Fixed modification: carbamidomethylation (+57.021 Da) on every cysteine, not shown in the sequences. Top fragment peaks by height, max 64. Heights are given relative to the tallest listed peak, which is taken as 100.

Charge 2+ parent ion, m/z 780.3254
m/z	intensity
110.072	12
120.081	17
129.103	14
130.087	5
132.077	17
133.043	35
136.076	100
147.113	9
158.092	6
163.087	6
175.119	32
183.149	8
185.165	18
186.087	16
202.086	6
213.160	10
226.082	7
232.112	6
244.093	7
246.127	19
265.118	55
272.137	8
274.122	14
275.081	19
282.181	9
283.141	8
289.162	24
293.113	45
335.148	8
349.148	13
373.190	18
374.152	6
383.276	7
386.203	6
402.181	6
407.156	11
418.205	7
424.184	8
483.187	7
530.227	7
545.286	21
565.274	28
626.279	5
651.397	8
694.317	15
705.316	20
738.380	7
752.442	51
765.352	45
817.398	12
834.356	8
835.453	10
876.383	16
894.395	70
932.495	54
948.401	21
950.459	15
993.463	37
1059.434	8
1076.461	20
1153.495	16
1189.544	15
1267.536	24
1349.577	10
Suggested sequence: YENCVEAEFENR - secure
Elemental formula: C65H94N18O25S | Calculated monoisotopic mass: 1558.6358 Da | Matched intensity: 54% | Protein match: DNA helicase MCM9 (LOC118269794, A0A9R0F6V9) | Neutral mass: 1558.636 Da | Stretches of unproven order: Y1-E2
Explained peaks: immonium F = 120.08; immonium C(cam) = 133.04; immonium Y = 136.08; y1-NH3 = 158.09; y1 = 175.12; EN-H2O internal = 226.08; EN internal = 244.09; a2 = 265.12; y2-NH3 = 272.14; NC internal = 275.08; y2 = 289.16; b2 = 293.11; NCV internal = 374.15; b3 = 407.16; y3 = 418.21; y4 = 565.27; y5 = 694.32; y6 = 765.35; y7-H2O = 876.38; y7 = 894.40; y8 = 993.46; y9 = 1153.50; y10 = 1267.54

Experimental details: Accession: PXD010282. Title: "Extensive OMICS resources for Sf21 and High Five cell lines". Species in the dataset: Spodoptera frugiperda and Trichoplusia ni. Experimental condition: strain: Sf21; material: cells; extract: tryptic peptides, high pH reversed-phase prefractionated; method: MaxQuant Andromeda peak list, HCD FTMS. Proteins were digested with trypsin. Where isotope peaks gave a fragment's charge, it was converted to its singly charged m/z.